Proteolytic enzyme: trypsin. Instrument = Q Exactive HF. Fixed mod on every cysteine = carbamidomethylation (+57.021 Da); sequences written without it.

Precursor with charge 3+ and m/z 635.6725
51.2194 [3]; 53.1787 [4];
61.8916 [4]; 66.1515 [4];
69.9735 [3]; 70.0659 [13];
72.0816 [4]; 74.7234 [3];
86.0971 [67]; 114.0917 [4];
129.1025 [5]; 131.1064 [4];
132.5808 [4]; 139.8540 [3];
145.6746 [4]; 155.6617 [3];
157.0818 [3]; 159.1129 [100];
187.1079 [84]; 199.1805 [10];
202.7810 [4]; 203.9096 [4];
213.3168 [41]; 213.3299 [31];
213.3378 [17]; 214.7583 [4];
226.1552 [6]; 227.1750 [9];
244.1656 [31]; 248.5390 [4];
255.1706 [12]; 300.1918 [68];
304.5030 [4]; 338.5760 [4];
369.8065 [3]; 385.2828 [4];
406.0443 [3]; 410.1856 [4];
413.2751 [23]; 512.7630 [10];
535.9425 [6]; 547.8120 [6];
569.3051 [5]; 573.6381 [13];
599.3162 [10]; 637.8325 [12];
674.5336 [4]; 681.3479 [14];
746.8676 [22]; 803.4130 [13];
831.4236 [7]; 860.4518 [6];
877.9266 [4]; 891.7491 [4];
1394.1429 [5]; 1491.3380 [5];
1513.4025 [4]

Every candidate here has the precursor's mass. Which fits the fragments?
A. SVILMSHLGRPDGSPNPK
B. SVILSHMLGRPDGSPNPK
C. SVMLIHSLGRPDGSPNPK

Which one? A, SVILMSHLGRPDGSPNPK. Matched ions (b and y): 13 for A, 11 for B and 8 for C.

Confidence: 99%
Identified fragments:
imm(P)	70.0659
imm(V)	72.0816
imm(L/I)	86.0971
y1-H2O+	129.1025
a2+	159.1129
b2+	187.1079
internal IL-CO	199.1805
y2-H2O+	226.1552
internal IL	227.1750
y2+	244.1656
b3+	300.1918
a4+	385.2828
b4+	413.2751
y10++	512.7630
y15+++	535.9425
b10++	547.8120
y11++	569.3051
y16+++	573.6381
y6+	599.3162
y12++	637.8325
y13++	681.3479
y14++	746.8676
y15++	803.4130
b16++	831.4236